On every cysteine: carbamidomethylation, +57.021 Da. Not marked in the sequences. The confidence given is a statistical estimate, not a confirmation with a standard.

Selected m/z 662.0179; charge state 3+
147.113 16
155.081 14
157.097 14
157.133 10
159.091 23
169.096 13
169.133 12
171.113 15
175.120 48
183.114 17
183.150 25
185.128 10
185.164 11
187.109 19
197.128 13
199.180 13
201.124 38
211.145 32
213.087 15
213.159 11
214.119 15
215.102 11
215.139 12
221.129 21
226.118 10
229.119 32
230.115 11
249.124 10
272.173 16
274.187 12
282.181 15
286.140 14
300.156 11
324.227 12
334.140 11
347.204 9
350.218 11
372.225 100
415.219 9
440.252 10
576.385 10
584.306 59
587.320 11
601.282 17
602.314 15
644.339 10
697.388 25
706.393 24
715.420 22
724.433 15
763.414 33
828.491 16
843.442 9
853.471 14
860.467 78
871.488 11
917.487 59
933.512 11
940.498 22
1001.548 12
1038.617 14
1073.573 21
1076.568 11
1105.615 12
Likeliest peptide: SPVGVFSLTDAGGVLPDPGAK
Estimated confidence: 90%
Elemental formula: C89H142N22O29 | Intensity explained: 26% | Bond coverage: 6 of 20 | Protein: L,D-TPase catalytic domain-containing protein (SRIMR7_04550, A0ABY3YTW7) | Measured neutral mass: 1983.032 Da | Residues whose order the peaks leave open: S1-V5, S7-V14, P16-D17, P18-A20
Fragment assignments: y1 at 147.113; y4 at 372.225; y6 at 584.306; y7 at 697.388; b5 at 440.252; b6 at 587.320; y2-NH3 at 201.124; y20-NH3²⁺ at 940.498; a2 at 157.097; internal-GGV at 214.119; internal-PGA at 226.118

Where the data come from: Species sampled: Streptomyces rimosus subsp. rimosus. The sample: material: cells. The peptides come from proteins digested with trypsin. Note that the instrument was Q Exactive HF. The peak lists were processed by MaxQuant, which moves fragments of known charge to their 1+ m/z.